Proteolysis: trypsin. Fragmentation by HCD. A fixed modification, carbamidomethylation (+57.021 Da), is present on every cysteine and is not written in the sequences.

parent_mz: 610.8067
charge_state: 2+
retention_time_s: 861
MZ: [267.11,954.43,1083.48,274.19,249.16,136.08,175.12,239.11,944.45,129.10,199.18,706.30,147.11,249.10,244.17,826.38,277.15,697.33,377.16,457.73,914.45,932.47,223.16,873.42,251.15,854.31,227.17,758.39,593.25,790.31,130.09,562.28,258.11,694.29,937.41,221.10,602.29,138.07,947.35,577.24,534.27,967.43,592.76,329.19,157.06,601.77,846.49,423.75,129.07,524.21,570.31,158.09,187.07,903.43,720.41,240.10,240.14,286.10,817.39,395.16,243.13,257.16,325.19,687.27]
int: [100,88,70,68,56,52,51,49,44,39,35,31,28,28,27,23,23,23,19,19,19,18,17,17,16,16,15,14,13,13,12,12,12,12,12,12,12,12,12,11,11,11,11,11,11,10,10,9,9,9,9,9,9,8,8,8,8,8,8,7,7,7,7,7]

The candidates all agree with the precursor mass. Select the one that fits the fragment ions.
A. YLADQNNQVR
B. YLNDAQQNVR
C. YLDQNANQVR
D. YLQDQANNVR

Option A: YLADQNNQVR.

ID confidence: secure
Fragment matches:
136.08  Y immonium
158.09  y1-NH3
175.12  y1
249.16  a2
257.16  y2-NH3
274.19  y2
277.15  b2
602.29  prec-NH3²⁺
758.39  y6
873.42  y7
944.45  y8
Another precursor seems to contribute: HEQEYMEVR, 2+, precursor 610.77. Ions: b2 267.11, b3 395.16, b4 524.21, y4 534.27, b5 687.27, y5 697.33, y6 826.38, y7 954.43, y8 1083.48